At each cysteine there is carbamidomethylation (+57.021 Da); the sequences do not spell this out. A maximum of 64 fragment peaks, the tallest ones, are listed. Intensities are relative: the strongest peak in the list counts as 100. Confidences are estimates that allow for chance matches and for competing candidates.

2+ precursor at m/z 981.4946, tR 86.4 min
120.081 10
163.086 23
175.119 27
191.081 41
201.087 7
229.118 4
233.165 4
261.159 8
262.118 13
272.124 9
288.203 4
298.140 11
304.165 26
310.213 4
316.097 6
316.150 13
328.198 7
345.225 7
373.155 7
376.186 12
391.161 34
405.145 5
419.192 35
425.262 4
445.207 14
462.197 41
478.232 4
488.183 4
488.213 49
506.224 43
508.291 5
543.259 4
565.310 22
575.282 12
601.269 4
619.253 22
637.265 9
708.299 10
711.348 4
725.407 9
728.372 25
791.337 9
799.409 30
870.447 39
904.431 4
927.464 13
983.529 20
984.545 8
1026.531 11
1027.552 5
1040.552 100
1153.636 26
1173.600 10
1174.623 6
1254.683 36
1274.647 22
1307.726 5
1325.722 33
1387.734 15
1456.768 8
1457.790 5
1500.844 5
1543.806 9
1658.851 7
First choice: (+43.01)-FLDSMATLGLAAYGYGIR (very strong)
Mods: carbamylation on the N-terminus
Theoretical neutral mass: 1960.9717 Da
Error: +1.5 ppm
Share of listed intensity explained: 73%
Observed mass: 1960.975 Da
Order not fixed by the main ion series: none
Identified fragments:
y10 1040.552
b4-H2O 488.213
b4 506.224
b1 191.081
y8 870.447
y12 1254.683
b3 419.192
int(SMAT) 391.161
y13 1325.722
y7 799.409
y1 175.119
y11 1153.636
b2 304.165
y6 728.372
a1 163.086
b5-H2O 619.253
y5 565.310
y9 983.529
int(LDS) 316.150
int(LDS-H2O) 298.140
imm. F 120.081
b6 708.299
b5 637.265
b7-H2O 791.337
y15 1543.806
y14 1456.768
y3 345.225
y3-NH3 328.198
int(DSMA) 405.145
y4 508.291
y6-NH3 711.348
b8-H2O 904.431
y2 288.203
int(LD) 229.118
a4 478.232

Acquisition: This sample is of Homo sapiens origin. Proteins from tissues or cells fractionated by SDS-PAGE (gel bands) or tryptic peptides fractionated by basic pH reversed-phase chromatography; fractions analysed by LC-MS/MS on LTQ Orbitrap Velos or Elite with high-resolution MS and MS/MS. Sample details: clinical group: histologically normal; time: adult; material: monocytes; extract: basic reversed-phase peptide fractionation; method: basic reversed-phase fractionation, LTQ Orbitrap Elite; fraction: 06. The method of fragmentation was HCD.